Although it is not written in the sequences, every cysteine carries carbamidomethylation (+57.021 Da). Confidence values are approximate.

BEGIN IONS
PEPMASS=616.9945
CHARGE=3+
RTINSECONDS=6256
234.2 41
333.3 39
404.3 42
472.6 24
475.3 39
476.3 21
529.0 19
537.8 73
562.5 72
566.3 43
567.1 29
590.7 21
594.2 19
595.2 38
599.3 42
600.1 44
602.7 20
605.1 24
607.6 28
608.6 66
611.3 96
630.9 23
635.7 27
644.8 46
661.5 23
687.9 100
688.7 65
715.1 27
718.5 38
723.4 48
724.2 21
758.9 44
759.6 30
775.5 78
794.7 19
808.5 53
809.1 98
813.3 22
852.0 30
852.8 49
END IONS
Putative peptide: GHFLLDFLMGGVSAAVSK
Assignment confidence: 0.50
Not ruled out: GHFLIDFLMGGVSAAVSK [0.50]
The sequence fits with Ile and with Leu.
Neutral mass: 1847.962 Da
Peak assignments (first sequence):
- 234.2: y(2) +SK
- 333.3: y(3) +V
- 404.3: y(4) +A
- 475.3: y(5) +A
- 562.5: y(6) +S
- 661.5: y(7) +V
- 718.5: y(8) +G
- 775.5: y(9) +G
- 472.6: b(8) 2+
- 537.8: b(9) 2+ +M
- 566.3: b(10) 2+ +G
- 595.2: b(11) 2+ +G
- 644.8: b(12) 2+ +V
- 687.9: b(13) 2+ +S
- 723.4: b(14) 2+ +A
- 758.9: b(15) 2+ +A
- 808.5: b(16) 2+ +V
- 852.0: b(17) 2+ +S
- 529.0: b(9)-H2O 2+
- 611.3: precursor-H2O 3+

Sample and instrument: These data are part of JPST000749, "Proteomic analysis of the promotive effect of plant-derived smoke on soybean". Recorded for this sample: organism: Glycine max (soybean). Protease: trypsin. Analysis was carried out on LTQ Orbitrap. Expect fragment mass errors of up to 0.5 m/z.